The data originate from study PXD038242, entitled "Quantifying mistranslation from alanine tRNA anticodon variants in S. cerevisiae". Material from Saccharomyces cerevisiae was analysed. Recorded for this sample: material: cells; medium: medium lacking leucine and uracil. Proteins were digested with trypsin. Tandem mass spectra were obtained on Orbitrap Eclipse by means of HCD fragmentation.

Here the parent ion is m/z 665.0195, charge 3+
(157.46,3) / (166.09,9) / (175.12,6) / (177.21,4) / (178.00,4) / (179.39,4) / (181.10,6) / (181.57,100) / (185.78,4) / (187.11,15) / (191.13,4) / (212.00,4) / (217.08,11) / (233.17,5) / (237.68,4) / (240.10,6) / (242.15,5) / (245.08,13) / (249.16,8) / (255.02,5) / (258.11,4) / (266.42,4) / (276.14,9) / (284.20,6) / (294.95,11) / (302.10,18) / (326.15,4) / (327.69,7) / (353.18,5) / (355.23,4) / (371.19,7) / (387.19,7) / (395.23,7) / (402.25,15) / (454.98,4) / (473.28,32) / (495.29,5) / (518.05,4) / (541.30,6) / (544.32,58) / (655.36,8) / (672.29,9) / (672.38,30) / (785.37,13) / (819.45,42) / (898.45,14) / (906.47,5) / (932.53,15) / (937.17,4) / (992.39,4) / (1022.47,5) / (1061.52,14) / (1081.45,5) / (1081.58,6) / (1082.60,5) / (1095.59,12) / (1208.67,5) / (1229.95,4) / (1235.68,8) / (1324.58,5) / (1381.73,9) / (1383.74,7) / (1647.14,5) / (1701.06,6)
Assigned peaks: {"175.12": "y(1)", "217.08": "a(2)", "240.10": "int EQ-H2O", "242.15": "int QL", "245.08": "b(2)", "258.11": "int EQ", "276.14": "int FQ", "302.10": "b(3)", "353.18": "int IEQ-H2O", "355.23": "int QLL", "371.19": "int IEQ", "402.25": "y(3)", "473.28": "y(4)", "544.32": "y(5)", "655.36": "y(6)-NH3", "672.29": "b(6)", "672.38": "y(6)", "785.37": "b(7)", "819.45": "y(7)", "898.45": "b(8)", "932.53": "y(8)", "1061.52": "b(9)", "1095.59": "y(9)", "1208.67": "y(10)"}
Peptide matches:
1. DEGIEQLLYIFQAAGK[Acetyl]R (very strong)
Mods: acetylation on K16; Monoisotopic mass: 1992.0316 Da; Share of listed intensity explained: 53%; Cleavages seen: 12 of 16; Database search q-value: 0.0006